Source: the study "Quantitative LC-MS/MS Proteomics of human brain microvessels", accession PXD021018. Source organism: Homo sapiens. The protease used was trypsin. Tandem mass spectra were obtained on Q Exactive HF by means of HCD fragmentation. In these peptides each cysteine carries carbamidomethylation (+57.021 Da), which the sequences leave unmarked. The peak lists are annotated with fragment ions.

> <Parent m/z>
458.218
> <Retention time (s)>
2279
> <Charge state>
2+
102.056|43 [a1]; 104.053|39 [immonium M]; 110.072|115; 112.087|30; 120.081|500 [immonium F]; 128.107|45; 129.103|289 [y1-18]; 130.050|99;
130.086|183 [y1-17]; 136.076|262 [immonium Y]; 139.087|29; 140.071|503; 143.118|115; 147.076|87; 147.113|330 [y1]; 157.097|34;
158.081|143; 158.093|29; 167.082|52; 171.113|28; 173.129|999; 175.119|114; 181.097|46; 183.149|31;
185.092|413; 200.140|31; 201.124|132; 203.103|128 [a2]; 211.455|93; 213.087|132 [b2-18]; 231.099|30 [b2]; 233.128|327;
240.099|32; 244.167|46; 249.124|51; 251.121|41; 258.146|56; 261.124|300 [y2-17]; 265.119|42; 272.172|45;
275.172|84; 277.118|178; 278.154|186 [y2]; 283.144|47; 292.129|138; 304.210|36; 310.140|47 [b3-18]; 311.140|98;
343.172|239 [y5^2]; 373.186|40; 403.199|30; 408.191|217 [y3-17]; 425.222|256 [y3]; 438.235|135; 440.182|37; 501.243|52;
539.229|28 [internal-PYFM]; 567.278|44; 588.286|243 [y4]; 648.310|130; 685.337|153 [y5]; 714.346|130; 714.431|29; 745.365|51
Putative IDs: {"ETPYFMK": "99%"}
Mods: none | Chemical formula: C43H62N8O12S | Monoisotopic mass: 914.4208 Da | Share of listed intensity explained: 42% | Backbone bonds with an ion: 5 of 6 | Protein: X-ray repair cross-complementing protein 5 (XRCC5, P13010) | Residues: 628-634 | Measured neutral mass: 914.421 Da | Residues whose order the peaks leave open: E1-T2